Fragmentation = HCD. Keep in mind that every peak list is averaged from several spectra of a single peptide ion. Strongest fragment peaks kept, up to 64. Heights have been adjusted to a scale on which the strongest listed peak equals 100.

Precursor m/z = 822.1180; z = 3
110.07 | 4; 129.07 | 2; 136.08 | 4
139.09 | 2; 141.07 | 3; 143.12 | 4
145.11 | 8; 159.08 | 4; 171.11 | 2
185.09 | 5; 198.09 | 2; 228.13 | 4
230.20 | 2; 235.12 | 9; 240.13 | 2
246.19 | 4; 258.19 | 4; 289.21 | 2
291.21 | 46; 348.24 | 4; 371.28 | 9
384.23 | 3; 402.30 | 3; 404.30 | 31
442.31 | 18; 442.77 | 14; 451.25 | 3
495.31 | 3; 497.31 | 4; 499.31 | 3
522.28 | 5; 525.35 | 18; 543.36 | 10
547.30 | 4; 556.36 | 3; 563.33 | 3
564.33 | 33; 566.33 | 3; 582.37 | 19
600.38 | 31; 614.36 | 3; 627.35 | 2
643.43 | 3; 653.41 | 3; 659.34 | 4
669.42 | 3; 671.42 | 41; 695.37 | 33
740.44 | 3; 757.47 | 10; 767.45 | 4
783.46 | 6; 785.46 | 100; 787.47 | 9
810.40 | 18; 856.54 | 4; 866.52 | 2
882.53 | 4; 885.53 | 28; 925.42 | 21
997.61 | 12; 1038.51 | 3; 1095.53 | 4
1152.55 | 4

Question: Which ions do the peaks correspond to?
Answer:
int. GA	129.07
int. TG-H2O	141.07
int. GI-CO	143.12
tag ion	145.11
int. TG	159.08
int. GI	171.11
int. GGI	228.13
a1	230.20
b1	258.19
y1	291.21
b2	371.28
y2	404.30
b3	442.31
b4-H2O	525.35
b4	543.36
y3-NH3	547.30
y3	564.33
b5-H2O	582.37
b5	600.38
a6	643.43
b6-H2O	653.41
b6	671.42
y4	695.37
a7	757.47
b7-H2O	767.45
b7	785.46
y5	810.40
b8-H2O	866.52
y6	925.42
b9	997.61
y7	1038.51
y8	1095.53
y9	1152.55

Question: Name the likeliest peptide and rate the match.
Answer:
1) (+144.10)-ILATGANVILTTGGIDDMC(+57.02)LK(+144.10), probability 99%

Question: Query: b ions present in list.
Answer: b1, b2, b3, b4, b5, b6, b7 and b9.

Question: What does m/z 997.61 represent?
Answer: m/z 997.61 corresponds to b9, i.e. the first 9 residues (ILATGANVI), charge 1+.

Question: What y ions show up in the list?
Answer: y1, y2, y3, y4, y5, y6, y7, y8 and y9.